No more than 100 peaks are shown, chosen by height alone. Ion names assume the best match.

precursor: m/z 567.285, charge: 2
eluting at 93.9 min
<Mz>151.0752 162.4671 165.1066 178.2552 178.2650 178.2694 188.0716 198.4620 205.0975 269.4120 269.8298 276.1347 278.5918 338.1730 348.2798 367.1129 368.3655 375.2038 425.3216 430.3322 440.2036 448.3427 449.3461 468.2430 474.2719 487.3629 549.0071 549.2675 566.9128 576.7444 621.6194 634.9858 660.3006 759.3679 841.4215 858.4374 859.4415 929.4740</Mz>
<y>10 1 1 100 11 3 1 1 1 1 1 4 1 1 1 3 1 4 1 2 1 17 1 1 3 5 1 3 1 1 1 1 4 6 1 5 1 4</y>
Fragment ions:
mz,ion
205.10,y1
276.13,y2
375.20,y3
474.27,y4
660.30,b6
759.37,b7
858.44,b8
929.47,b9
859.44,b8 isotope
Call: DVSPFNVVAW
Confidence: 90%
Other candidates: n/a
Mods: none | Chemical formula: C54H76N12O15 | Calculated mass: 1132.5553 Da | Matched intensity: 15% | Bond coverage: 4 of 9 | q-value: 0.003 | Protein: Homogentisate 1,2-dioxygenase (HGD, Q93099) | Taxon: Homo sapiens

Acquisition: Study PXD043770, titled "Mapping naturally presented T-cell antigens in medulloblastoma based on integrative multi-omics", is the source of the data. The sample was prepared from Homo sapiens. The sample: material: brain tumor tissue; clinical group: medulloblastoma; extract: HLA class I immunoprecipitation (W6/32). No protease was added before measurement. Peptides were fragmented with CID and the spectra were recorded on Orbitrap Fusion Lumos.